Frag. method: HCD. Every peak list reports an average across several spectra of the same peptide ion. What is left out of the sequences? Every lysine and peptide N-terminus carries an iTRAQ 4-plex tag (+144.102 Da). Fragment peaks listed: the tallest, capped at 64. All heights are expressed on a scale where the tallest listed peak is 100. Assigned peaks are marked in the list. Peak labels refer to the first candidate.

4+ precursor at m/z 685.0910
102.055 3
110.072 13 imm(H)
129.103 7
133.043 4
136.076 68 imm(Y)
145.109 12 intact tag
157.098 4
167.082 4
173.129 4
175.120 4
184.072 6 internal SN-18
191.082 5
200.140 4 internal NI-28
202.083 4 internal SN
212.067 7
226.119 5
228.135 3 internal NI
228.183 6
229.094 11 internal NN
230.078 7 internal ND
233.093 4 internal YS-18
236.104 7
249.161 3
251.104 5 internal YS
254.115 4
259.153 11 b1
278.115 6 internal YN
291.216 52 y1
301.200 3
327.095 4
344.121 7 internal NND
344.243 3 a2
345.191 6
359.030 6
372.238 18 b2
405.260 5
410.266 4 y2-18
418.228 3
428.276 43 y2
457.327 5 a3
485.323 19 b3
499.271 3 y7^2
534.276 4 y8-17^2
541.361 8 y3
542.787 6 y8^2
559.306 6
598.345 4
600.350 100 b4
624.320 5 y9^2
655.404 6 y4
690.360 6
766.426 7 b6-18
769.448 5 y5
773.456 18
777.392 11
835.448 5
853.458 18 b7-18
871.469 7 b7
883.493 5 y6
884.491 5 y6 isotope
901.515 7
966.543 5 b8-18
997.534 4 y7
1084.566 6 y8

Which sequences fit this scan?
NLLDPSSLYNNDYSNNNNIHK
Probability correct: 0.99
Next best: none